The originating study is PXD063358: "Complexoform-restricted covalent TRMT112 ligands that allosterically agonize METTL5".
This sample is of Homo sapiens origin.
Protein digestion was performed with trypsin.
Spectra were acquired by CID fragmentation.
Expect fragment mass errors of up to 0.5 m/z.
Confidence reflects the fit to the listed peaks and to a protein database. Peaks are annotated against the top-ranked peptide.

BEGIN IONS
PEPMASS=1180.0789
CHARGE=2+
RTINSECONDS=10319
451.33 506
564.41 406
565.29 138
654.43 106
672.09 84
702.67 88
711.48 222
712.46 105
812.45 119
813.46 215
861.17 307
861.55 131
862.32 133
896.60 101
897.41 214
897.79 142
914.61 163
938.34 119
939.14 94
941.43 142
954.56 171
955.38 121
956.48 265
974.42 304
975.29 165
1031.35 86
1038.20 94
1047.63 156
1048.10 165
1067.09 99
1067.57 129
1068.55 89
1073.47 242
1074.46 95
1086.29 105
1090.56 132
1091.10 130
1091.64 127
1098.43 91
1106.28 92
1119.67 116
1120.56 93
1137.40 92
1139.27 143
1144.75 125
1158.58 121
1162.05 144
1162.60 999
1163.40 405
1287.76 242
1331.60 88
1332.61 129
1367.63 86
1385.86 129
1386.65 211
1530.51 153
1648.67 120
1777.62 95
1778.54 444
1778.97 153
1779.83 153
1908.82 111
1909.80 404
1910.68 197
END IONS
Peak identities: 451.33 = y1, 564.41 = y2, 711.48 = y3, 812.45 = y4, 941.43 = y5, 1385.86 = y9, 861.17 = b8, 974.42 = b9, 1073.47 = b10, 1331.60 = b12, 1648.67 = b15, 1908.82 = b17, 956.48 = b9-H2O, 565.29 = y2 isotope, 712.46 = y3 isotope, 975.29 = b9 isotope, 1074.46 = b10 isotope
Leading candidate: (+42.01)-M(+15.99)EGDAVEAIVEESETFIK(+304.21) [99%]
Monoisotopic mass: 2358.1473 Da
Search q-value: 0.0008
Protein match: Transcriptional repressor CTCF (CTCF, P49711)
Location: 1-18
Measured neutral mass: 2358.143 Da
Stretches of unproven order: M1-A8